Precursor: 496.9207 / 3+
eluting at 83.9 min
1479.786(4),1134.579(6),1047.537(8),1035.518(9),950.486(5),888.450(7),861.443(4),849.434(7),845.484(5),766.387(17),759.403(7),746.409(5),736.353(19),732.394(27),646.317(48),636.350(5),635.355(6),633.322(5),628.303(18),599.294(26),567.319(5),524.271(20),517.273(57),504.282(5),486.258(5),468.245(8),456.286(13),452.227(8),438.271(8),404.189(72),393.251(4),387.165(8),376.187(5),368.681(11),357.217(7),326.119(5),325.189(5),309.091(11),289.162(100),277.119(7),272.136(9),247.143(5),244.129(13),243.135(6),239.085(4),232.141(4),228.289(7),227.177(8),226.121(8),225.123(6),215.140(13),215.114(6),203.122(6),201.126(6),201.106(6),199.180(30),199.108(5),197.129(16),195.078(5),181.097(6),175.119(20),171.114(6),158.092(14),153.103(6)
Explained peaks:
599.294,y4
175.119,y1
524.271,y8++
736.353,y5
158.092,y1-NH3
368.681,y5++
452.227,y3
1047.537,y8
849.434,y6
950.486,y7
326.119,b3-NH3
195.078,b2-NH3
Rank 1: NPMVPTIHFNYR
Confidence in the match: 0.90
Other possibilities: NPMVPTIHFYNR (0.05)
Modified residues: none
Chemical formula: C68H101N19O17S
Calculated monoisotopic mass: 1487.7344 Da
Error: +4.0 ppm
Share of listed intensity explained: 18%
Bonds covered: 7 of 11
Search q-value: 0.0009

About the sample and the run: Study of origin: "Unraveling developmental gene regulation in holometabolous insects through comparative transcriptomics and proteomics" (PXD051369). Sample organism: Bombyx mori. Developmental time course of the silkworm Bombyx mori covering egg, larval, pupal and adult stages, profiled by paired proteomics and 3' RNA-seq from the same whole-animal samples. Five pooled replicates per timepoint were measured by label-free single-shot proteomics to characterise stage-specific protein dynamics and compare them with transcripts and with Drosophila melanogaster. Conditions of this sample: material: whole animal; time: egg, freshly laid (white); stage: egg. Cleaved with trypsin. Mass spectrometer Orbitrap Exploris 480, fragmentation HCD.